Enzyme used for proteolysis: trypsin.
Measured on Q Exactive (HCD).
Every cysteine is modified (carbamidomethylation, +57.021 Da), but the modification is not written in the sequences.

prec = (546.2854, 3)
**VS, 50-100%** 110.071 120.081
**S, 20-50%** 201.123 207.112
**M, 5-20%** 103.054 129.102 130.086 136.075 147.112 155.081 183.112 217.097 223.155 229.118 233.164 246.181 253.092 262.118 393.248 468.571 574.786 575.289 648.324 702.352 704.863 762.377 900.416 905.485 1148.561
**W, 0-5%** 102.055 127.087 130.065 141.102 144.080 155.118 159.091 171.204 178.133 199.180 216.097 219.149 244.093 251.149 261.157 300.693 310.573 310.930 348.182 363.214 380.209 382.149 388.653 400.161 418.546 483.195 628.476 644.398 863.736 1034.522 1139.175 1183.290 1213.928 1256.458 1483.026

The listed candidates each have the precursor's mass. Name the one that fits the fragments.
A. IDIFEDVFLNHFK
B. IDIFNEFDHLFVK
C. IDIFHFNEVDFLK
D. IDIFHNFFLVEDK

IDIFNEFDHLFVK, labeled B. The matched b and y ions number 7 for A, 11 for B, 7 for C and 8 for D.

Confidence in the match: 99%
Annotation: 102.055 [imm. E], 110.071 [imm. H], 120.081 [imm. F], 129.102 [y(1)-H2O], 130.086 [y(1)-NH3], 147.112 [y(1)], 201.123 [a(2)], 216.097 [int NE-CO], 223.155 [int HL-CO], 229.118 [b(2)], 233.164 [int IF-CO], 244.093 [int NE], 246.181 [y(2)], 251.149 [int HL], 253.092 [int DH], 261.157 [int IF], 262.118 [int FN], 393.248 [y(3)], 400.161 [int FDH], 574.786 [y(9)++], 575.289 [y(9)++ iso1], 648.324 [y(10)++], 704.863 [y(11)++], 762.377 [y(12)++], 905.485 [y(7)], 1034.522 [y(8)], 1148.561 [y(9)]